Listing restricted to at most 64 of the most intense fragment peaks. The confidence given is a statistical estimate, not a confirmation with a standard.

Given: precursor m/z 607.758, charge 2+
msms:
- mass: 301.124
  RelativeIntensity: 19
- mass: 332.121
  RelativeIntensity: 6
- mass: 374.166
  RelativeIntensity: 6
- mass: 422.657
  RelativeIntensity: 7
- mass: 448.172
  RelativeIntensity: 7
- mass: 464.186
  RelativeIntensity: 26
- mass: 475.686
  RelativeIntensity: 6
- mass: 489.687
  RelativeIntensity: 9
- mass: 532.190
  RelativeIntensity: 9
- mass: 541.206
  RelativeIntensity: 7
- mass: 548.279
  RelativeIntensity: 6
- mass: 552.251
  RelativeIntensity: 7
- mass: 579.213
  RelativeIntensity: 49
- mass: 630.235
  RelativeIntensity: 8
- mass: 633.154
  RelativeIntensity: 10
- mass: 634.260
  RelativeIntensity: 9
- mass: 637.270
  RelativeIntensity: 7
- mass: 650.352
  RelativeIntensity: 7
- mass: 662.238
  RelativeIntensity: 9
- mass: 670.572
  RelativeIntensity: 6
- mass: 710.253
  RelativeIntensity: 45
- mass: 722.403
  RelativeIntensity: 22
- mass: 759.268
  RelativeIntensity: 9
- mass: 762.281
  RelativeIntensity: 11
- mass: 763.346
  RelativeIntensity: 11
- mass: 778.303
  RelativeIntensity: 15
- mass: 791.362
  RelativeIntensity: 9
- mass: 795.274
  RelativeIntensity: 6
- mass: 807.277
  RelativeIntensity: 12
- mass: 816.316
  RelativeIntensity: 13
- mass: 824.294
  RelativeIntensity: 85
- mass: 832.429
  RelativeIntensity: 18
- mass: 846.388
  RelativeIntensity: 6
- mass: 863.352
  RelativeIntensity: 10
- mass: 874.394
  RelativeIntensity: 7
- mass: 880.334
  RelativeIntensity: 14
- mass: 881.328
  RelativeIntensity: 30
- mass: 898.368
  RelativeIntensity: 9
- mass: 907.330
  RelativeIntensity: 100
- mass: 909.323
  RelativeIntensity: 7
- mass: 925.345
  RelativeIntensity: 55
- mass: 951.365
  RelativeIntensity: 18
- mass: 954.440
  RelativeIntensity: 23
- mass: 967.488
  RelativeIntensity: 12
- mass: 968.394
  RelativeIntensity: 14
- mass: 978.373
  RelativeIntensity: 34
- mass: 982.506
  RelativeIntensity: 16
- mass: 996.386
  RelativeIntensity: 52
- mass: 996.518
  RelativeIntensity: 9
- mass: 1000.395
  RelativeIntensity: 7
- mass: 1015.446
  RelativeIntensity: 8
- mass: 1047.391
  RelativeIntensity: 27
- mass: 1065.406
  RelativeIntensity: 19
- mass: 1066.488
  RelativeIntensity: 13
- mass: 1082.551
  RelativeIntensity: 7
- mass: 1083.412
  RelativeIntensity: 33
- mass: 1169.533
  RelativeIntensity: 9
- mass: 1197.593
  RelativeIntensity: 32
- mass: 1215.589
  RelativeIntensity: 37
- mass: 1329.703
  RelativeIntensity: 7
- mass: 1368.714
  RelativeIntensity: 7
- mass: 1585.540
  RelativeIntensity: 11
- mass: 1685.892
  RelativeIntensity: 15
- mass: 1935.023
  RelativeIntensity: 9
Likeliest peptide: YHYDMNTASL, probability 99%
Modified residues: none
Molecular formula: C53H75N13O18S
Matched intensity: 49%
Cleavages seen: 8 of 9
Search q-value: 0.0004
Protein match: Glucocorticoid receptor (NR3C1, P04150)
Observed mass: 1213.501 Da
Fragment matches:
301.124 b2
464.186 b3
579.213 b4
710.253 b5
824.294 b6
925.345 b7
996.386 b8
1083.412 b9
807.277 b6-NH3
907.330 b7-H2O
978.373 b8-H2O
489.687 b8-H2O++
1065.406 b9-H2O
968.394 a8
374.166 int(NTAS)

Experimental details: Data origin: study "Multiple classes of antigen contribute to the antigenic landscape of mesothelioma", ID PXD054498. The sample originates from Homo sapiens. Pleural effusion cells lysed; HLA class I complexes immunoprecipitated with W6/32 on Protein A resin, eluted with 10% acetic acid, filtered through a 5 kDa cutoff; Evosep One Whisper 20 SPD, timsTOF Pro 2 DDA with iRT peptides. Sample conditions: material: pleural effusion cells; clinical group: epithelioid malignant pleural mesothelioma; extract: HLA class I peptides (W6/32 immunoprecipitation). Digestion protocol: none (no protease). Spectrometer: Bruker Daltonics timsTOF series.